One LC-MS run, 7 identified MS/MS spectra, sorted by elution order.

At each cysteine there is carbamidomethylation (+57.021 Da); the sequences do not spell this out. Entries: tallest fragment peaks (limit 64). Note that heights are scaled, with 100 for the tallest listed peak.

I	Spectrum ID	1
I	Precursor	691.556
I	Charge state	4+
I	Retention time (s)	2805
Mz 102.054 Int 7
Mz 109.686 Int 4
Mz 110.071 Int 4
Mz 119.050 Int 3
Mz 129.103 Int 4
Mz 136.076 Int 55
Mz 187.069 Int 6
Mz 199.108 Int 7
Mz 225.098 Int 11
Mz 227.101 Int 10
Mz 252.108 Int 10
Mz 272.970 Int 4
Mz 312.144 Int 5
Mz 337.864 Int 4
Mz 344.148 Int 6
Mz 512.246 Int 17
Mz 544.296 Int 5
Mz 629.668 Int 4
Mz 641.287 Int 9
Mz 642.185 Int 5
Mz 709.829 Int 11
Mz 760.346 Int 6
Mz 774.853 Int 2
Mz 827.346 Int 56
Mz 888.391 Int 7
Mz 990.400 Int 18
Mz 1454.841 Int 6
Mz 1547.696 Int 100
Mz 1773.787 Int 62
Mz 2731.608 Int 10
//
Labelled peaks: 102.054 imm(E); 110.071 imm(H); 136.076 imm(Y); 187.069 internal GE; 199.108 internal EP-CO; 225.098 b2; 227.101 internal EP; 312.144 y5-H2O++; 344.148 b3-H2O; 512.246 y4; 641.287 y5; 709.829 b12++; 827.346 y7; 990.400 y8; 1547.696 b13; 1773.787 b15
First choice: SHHLAHYRASEEEPEYGEESRSY
Confidence in the match: 90%
Monoisotopic mass: 2762.1957 Da
Cleavages seen: 7 of 22
Species: Mus musculus
Order taken from the database: S1-H2, H3-E12, P14-E15, G17-E18, S20-Y23

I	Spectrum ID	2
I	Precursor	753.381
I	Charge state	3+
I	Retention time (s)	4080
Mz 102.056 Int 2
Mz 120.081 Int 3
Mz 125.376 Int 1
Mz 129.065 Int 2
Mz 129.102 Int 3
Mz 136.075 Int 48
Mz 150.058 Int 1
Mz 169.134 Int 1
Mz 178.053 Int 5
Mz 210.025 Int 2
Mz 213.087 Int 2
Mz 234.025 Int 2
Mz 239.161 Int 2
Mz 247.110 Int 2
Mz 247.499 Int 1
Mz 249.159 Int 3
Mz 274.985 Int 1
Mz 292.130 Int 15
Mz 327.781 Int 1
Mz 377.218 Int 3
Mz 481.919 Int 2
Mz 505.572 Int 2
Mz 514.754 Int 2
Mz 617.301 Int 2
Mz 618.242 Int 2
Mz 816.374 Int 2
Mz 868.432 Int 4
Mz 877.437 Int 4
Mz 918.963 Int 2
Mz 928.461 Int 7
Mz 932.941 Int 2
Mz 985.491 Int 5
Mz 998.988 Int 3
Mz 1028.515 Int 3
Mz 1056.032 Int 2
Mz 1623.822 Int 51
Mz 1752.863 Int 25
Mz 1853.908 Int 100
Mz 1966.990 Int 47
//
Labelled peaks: 102.056 imm(E); 129.065 b2; 136.075 imm(Y); 150.058 y1; 292.130 b3; 1028.515 y9; 1623.822 y14; 1752.863 y15; 1853.908 y16; 1966.990 y17
First choice: AGYLTEPVNREPPSREAQLM
Confidence in the match: 90%
Monoisotopic mass: 2257.1161 Da
Cleavages seen: 7 of 19
Species: Mus musculus
Order taken from the database: A1-G2, P7-E11, P12-L19

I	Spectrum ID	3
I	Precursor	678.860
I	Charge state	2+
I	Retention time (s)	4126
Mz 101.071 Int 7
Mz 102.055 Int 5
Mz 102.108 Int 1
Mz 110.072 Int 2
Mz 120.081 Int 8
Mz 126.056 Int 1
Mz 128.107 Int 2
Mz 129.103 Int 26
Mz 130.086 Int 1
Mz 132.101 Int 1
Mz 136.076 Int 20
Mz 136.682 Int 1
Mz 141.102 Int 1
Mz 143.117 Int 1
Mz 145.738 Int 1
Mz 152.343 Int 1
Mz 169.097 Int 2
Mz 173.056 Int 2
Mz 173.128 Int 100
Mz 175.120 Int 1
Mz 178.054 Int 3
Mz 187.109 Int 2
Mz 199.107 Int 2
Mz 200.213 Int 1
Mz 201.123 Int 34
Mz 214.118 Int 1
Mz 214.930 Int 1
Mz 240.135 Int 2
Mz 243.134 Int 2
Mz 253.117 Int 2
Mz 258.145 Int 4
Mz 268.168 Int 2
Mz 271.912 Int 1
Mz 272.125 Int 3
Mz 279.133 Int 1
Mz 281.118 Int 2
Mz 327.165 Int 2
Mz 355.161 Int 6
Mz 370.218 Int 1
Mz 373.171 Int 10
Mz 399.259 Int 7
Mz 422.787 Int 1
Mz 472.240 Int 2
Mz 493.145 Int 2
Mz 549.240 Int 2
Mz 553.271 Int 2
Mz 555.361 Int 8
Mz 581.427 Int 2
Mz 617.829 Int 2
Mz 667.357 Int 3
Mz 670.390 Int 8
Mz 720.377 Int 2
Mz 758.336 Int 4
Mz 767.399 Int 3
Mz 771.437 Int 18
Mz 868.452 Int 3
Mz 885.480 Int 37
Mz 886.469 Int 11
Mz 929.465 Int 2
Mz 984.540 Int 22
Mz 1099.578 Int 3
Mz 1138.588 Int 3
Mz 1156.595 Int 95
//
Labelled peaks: 132.101 y1; 173.056 internal GD; 173.128 a2; 201.123 b2; 214.118 internal VN; 240.135 b3-H2O; 258.145 b3; 268.168 internal PGL; 272.125 internal VGD; 355.161 b4-H2O; 373.171 b4; 399.259 y4; 472.240 b5; 555.361 y5; 670.390 y6; 771.437 y7; 868.452 y8-NH3; 885.480 y8; 984.540 y9; 1099.578 y10; 1138.588 y11-H2O; 1156.595 y11
First choice: TVGDVNTDRPGLL
Confidence in the match: 99%
Monoisotopic mass: 1355.7045 Da
Cleavages seen: 9 of 12
Species: Mus musculus
Order taken from the database: T1-V2, P10-L12

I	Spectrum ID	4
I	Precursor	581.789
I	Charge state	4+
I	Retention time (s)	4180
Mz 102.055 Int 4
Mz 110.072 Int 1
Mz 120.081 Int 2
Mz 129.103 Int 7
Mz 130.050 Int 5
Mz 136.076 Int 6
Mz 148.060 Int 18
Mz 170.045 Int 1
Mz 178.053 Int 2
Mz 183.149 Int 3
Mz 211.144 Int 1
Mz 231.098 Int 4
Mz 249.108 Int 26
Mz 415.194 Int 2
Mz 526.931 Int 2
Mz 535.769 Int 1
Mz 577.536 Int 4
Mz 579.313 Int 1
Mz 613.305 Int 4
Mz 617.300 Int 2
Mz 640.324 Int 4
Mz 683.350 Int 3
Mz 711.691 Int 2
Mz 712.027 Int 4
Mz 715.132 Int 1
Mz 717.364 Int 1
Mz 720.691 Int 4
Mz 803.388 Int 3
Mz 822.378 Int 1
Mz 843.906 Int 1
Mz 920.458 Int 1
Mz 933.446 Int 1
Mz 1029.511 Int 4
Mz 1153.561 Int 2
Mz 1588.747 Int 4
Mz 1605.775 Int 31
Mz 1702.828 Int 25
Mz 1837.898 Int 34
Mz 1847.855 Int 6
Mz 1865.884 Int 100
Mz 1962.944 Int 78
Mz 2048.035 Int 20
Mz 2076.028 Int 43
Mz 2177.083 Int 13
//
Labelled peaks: 102.055 imm(E); 120.081 imm(F); 130.050 y1-H2O; 136.076 imm(Y); 148.060 y1; 183.149 internal PI-CO; 211.144 internal PI; 231.098 y2-H2O; 249.108 y2; 415.194 b3; 577.536 p-NH3++++; 803.388 b12++; 933.446 b14++; 1029.511 b8; 1588.747 b12-NH3; 1605.775 b12; 1702.828 b13; 1837.898 a14; 1865.884 b14; 1962.944 b15; 2048.035 a16; 2076.028 b16; 2177.083 b17
First choice: REEVRFPDRQYEPYPITE
Confidence in the match: 90%
Monoisotopic mass: 2323.1233 Da
Cleavages seen: 8 of 17
Species: Mus musculus
Order taken from the database: R1-E3, V4-D8, R9-E12

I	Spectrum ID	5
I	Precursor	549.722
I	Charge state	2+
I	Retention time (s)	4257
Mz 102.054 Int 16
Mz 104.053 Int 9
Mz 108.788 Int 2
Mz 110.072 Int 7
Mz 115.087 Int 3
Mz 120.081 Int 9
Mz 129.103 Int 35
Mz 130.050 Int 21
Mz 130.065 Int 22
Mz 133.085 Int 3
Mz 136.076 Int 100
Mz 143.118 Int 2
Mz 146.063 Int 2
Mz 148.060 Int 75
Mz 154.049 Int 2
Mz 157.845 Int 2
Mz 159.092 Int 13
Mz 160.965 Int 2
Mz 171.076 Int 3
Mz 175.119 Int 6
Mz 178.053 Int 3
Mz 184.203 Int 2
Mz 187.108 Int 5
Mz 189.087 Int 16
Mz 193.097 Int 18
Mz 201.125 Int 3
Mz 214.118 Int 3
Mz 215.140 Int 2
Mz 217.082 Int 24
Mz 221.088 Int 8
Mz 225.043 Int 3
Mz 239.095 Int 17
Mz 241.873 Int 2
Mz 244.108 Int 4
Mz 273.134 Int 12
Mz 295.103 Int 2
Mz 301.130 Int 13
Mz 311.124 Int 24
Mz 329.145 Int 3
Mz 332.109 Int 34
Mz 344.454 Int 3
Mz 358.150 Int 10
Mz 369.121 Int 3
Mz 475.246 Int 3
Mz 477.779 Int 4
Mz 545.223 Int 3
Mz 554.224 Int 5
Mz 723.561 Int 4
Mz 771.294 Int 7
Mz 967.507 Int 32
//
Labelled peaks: 102.054 imm(E); 130.050 y1-H2O; 136.076 imm(Y); 148.060 y1; 159.092 imm(W); 189.087 a2; 214.118 internal VN; 217.082 b2; 244.108 internal WG; 273.134 internal NW-CO; 301.130 internal NW; 311.124 y2; 329.145 internal DVN; 332.109 b3; 358.150 internal NWG; 545.223 b5; 554.224 y4; 771.294 b7-NH3
First choice: SEDVNWGYE
Confidence in the match: 85%
Monoisotopic mass: 1097.4302 Da
Cleavages seen: 5 of 8
Species: Mus musculus
Order taken from the database: S1-E2, V4-N5, W6-G7

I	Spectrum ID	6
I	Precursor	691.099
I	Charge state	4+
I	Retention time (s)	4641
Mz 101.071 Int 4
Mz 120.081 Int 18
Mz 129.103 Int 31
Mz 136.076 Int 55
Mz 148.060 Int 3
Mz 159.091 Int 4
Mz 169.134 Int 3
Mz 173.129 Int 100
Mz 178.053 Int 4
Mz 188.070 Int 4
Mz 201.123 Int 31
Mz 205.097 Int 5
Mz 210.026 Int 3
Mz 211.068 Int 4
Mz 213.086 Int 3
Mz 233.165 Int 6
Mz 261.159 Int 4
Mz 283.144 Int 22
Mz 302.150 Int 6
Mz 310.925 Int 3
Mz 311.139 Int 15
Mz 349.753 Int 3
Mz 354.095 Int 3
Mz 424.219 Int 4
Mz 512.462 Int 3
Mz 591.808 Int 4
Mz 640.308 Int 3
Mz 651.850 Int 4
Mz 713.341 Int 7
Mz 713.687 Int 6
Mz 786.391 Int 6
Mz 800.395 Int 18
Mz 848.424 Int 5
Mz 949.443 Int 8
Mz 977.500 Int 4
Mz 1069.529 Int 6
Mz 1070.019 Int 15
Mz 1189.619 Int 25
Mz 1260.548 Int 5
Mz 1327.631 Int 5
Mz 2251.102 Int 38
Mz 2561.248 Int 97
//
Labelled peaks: 120.081 imm(F); 136.076 imm(Y); 159.091 imm(W); 173.129 a2; 201.123 b2; 205.097 y1; 233.165 internal FL-CO; 261.159 internal FL; 283.144 internal YF-CO; 311.139 internal YF; 424.219 internal LYF; 651.850 y11++; 713.341 y18+++; 1069.529 y18++; 1189.619 y10; 1327.631 b11-NH3; 2251.102 y19; 2561.248 y21
First choice: SLYFLAYEDKNDIPKDKSEKTAW
Confidence in the match: 90%
Monoisotopic mass: 2760.3647 Da
Cleavages seen: 6 of 22
Species: Mus musculus
Order taken from the database: S1-L2, Y3-F4, A6-D12, P14-A22

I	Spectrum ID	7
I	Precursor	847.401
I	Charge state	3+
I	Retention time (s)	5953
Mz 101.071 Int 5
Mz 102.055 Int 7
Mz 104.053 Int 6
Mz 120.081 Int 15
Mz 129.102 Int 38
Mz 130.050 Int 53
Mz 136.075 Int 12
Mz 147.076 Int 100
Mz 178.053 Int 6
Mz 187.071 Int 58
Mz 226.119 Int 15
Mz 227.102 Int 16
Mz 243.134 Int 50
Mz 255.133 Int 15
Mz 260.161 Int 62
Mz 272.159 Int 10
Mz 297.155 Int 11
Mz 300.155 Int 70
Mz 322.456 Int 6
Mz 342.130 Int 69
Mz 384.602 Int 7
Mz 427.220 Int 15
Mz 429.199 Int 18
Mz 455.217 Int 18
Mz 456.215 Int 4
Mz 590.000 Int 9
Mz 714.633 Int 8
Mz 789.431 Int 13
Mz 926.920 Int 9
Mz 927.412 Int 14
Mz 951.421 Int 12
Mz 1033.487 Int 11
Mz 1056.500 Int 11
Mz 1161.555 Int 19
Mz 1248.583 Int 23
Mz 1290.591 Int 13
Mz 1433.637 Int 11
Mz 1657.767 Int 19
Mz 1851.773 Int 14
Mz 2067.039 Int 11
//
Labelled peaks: 101.071 imm(Q); 102.055 imm(E); 104.053 imm(M); 130.050 y1-NH3; 147.076 y1; 187.071 b2; 226.119 internal PQ; 227.102 internal EP; 243.134 y2-NH3; 260.161 y2; 272.159 a3; 297.155 internal PQA; 300.155 b3; 342.130 internal PED; 429.199 b4; 789.431 y6; 1033.487 y8; 1056.500 y18++; 1161.555 y9; 1290.591 y10; 1657.767 y14
First choice: DALEPEDLPQAAEQDEMRLELQ
Confidence in the match: 90%
Monoisotopic mass: 2539.1748 Da
Cleavages seen: 10 of 21
Species: Mus musculus
Order taken from the database: D1-A2, P5-L8, P9-A12, D15-E16, M17-E20

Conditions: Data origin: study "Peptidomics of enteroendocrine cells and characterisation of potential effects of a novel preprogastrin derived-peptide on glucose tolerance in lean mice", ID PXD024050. The sample was prepared from Mus musculus. Measurement was carried out with no protease digestion. Acquired on Q Exactive.